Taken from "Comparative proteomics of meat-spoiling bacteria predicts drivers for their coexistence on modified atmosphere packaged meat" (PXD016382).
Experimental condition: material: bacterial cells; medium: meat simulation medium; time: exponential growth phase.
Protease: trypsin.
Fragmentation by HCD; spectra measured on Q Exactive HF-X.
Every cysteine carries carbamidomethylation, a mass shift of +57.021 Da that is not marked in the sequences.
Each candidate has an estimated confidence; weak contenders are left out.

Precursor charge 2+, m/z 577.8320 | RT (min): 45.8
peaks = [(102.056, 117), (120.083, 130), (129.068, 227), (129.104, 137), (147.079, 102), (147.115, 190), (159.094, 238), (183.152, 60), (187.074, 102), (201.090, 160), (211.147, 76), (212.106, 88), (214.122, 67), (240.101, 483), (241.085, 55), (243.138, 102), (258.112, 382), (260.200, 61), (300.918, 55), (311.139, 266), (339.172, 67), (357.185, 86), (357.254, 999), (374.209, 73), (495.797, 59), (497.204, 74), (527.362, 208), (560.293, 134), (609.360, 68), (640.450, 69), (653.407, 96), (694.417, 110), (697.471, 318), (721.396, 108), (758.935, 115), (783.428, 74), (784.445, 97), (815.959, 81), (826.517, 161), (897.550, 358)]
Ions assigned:
357.254  y3
240.101  b2-18
258.112  b2
897.550  y9
697.471  y7
311.139  b3-18
527.362  y5
147.115  y1
826.517  y8
201.090  internal AE
129.104  y1-18
102.056  a1
187.074  internal EG
357.185  internal EGLG
211.147  internal IP
497.204  b5-18
640.450  y6
260.200  y2
183.152  internal IP-28
241.085  b2-17
Possible identities: {"EQAEGLGIPLK": "very strong, 99%"}
Mods: none
Calculated mass: 1153.6343 Da
Mass error: +13.1 ppm
Intensity explained: 68%
Cleavages seen: 8 of 10
Protein: Ribose-5-phosphate isomerase A (rpiA, A0A5E9H5K3)
Protein positions: 57-67
Organism: Carnobacterium divergens
Residues whose order the peaks leave open: E1-Q2, G7-I8